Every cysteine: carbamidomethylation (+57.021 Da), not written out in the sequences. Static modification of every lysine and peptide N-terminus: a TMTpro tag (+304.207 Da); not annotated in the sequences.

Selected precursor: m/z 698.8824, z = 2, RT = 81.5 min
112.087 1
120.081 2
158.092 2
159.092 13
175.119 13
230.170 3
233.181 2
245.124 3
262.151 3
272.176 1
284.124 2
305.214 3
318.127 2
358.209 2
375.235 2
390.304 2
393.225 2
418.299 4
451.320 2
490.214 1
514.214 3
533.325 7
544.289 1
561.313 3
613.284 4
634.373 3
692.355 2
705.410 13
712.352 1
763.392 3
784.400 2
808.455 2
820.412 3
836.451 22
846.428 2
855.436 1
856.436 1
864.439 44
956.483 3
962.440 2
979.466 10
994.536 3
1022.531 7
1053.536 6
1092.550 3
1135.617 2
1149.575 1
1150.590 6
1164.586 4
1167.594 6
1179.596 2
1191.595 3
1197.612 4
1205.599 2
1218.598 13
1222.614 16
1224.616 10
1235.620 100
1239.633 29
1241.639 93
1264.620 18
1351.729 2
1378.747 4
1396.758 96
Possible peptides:
  LDTAMWLSR (confidence 99%)
Molecular formula: C56[13C]7H102N14[15N]2O17S; Precursor mass error: -0.2 ppm; Matched intensity: 43%; Cleavages seen: 8 of 8; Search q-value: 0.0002; Source protein: Transmembrane protein 33 (Tmem33, Q9Z142); Species: Rattus norvegicus; Order taken from the database: none
Fragment assignments:
mz,ion
175.119,y1
262.151,y2
375.235,y3
561.313,y4
692.355,y5
763.392,y6
864.439,y7
979.466,y8
418.299,b1
533.325,b2
634.373,b3
705.410,b4
836.451,b5
1022.531,b6
1135.617,b7
158.092,y1-NH3
245.124,y2-NH3
358.209,y3-NH3
544.289,y4-NH3
846.428,y7-H2O
962.440,y8-NH3
390.304,a1
808.455,a5
994.536,a6
1396.758,parent
490.214,internal-TAMW
112.087,imm R-NH3
159.092,imm W
305.214,whole tag

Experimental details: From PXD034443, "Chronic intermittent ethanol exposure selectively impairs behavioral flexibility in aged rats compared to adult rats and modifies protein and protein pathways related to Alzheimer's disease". This sample is of Rattus norvegicus origin. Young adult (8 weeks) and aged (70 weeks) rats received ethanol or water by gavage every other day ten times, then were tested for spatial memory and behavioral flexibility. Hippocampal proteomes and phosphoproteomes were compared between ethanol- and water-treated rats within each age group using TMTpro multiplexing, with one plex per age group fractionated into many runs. Conditions of this sample: material: hippocampus; time: young adult (8 weeks old at start); tmt mix: ethanol gavage and water gavage rats; fraction: 12. Protein digestion was performed with trypsin. Spectra from Q Exactive HF.